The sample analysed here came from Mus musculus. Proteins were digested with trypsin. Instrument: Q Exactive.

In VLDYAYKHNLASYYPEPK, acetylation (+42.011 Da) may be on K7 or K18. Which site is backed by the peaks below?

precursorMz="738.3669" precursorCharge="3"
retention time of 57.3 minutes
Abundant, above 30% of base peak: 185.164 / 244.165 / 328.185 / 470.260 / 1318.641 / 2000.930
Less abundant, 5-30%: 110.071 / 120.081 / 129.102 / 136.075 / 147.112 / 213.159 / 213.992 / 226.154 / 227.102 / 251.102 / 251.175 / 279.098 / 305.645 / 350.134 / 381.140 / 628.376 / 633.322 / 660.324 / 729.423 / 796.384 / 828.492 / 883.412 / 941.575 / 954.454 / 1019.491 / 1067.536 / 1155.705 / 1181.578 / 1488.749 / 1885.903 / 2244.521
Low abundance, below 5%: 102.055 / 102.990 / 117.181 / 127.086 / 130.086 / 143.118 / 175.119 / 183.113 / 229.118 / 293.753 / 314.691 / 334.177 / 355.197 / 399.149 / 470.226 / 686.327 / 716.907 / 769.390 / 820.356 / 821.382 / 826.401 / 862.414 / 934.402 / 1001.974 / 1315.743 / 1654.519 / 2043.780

The modification lies on K7, hence VLDYAYK[Acetyl]HNLASYYPEPK. The site that agrees with y2 at 244.165, y4 at 470.260 and y11 at 1318.641 is K7 and not K18.

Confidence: 99%
Identified fragments:
mz,ion
102.055,E immonium
110.071,H immonium
129.102,y1-H2O
130.086,y1-NH3
136.075,Y immonium
143.118,K(ac) immonium
147.112,y1
185.164,a2
213.159,b2
226.154,y2-H2O
227.102,internal PE
229.118,internal LD
244.165,y2
251.102,internal SY
279.098,internal DY
328.185,b3
334.177,internal YK[Acetyl]
350.134,internal DYA
355.197,y3-H2O
470.260,y4
633.322,y5
796.384,y6
826.401,y13++
883.412,y7
954.454,y8
1067.536,y9
1181.578,y10
1318.641,y11
1488.749,y12
1885.903,y15
2000.930,y16